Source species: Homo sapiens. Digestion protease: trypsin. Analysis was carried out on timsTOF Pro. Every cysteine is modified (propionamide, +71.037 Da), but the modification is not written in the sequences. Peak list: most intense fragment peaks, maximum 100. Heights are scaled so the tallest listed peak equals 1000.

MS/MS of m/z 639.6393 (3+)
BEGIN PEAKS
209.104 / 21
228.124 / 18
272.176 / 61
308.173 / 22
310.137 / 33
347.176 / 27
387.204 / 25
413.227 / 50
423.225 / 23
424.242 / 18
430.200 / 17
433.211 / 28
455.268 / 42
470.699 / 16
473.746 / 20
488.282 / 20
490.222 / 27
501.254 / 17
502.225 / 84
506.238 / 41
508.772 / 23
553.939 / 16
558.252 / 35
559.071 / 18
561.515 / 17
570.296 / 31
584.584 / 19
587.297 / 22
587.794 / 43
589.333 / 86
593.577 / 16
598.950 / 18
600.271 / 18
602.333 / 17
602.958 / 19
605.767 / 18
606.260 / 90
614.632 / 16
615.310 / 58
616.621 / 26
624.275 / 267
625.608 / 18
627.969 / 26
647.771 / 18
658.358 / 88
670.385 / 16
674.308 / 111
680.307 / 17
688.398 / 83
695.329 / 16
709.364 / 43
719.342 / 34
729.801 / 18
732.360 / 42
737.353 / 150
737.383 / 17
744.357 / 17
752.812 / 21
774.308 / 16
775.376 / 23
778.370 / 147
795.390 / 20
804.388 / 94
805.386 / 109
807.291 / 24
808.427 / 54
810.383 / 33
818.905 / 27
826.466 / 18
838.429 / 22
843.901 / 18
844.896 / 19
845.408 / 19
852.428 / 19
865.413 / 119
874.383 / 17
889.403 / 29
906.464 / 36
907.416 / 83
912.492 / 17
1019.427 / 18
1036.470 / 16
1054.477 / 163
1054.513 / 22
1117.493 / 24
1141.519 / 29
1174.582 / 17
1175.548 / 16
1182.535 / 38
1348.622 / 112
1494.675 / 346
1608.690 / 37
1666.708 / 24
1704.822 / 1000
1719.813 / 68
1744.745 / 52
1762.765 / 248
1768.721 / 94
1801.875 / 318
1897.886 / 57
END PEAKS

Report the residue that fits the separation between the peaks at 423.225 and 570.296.
The spacing of 147.071 matches phenylalanine (F), whose residue mass is 147.068.

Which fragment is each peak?
* 310.137 = b3
* 413.227 = y7^2+
* 423.225 = b4
* 455.268 = internal PPLF
* 488.282 = y4
* 570.296 = b5
* 587.297 = y10^2+
* 589.333 = y5
* 606.260 = b10-H2O^2+
* 670.385 = y6-H2O
* 674.308 = y11^2+
* 688.398 = y6
* 795.390 = y13-H2O^2+
* 804.388 = y13^2+
* 805.386 = b14-H2O^2+
* 808.427 = y7-NH3
* 843.901 = y14-H2O^2+
* 912.492 = y8
* 1494.675 = y12
* 1704.822 = y14
* 1801.875 = y15

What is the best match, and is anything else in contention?
DPPLFCSCSHVTVVDR
Chance of being right: 99%

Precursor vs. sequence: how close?
The computed m/z is 639.6380; the error is therefore +2.1 ppm.

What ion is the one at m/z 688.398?
m/z 688.398: y6, the last 6 residues (VTVVDR), charge 1+.